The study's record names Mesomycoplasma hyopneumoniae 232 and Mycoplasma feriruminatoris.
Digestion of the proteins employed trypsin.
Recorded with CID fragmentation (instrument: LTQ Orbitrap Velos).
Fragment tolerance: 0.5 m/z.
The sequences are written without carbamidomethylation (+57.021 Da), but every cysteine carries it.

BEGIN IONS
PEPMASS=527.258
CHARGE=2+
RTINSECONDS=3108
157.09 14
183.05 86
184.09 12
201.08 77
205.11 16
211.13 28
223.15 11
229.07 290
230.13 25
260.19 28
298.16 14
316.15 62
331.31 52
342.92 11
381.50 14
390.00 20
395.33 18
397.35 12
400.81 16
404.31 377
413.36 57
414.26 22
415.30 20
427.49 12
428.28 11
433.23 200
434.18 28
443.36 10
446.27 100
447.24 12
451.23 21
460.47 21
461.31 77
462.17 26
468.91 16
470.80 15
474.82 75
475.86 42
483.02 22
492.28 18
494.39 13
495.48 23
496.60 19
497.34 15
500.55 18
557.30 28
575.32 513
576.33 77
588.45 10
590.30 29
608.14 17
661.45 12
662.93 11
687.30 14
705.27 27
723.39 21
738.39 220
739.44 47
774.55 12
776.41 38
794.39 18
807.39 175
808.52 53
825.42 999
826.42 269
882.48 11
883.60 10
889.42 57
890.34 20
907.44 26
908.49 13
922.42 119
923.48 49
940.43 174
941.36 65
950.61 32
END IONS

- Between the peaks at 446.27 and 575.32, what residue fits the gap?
  Measured gap 129.05 versus residue mass 129.04: a match to glutamate (E).

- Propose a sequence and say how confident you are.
  LDSYEDALK
Reliability: 99%

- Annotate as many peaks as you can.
  825.42: y7 | 575.32: y5 | 404.31: y7-H2O 2+ | 229.07: b2 | 826.42: y7 isotope | 738.39: y6 | 807.39: y7-H2O | 940.43: y8 | 922.42: y8-H2O | 446.27: y4 | 461.31: b4-H2O | 576.33: y5 isotope | 201.08: a2 | 941.36: y8 isotope | 316.15: b3 | 413.36: y7 2+ | 889.42: b8-H2O | 808.52: y7-H2O isotope | 331.31: y3 | 739.44: y6 isotope | 776.41: b7-H2O | 590.30: b5-H2O | 260.19: y2 | 211.13: b2-H2O | 557.30: y5-H2O | 705.27: b6-H2O | 907.44: b8 | 462.17: b4-H2O isotope | 451.23: a4 | 723.39: b6 | 890.34: b8-H2O isotope | 908.49: b8 isotope | 447.24: y4 isotope

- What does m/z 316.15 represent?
  For m/z 316.15, the assignment is b3: the first 3 residues (LDS), charge 1+.

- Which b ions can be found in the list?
  b2, b3, b6 and b8.

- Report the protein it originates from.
  Membrane lipoprotein (mhp640, Q5ZZR7, Mesomycoplasma hyopneumoniae), residues 252 to 260.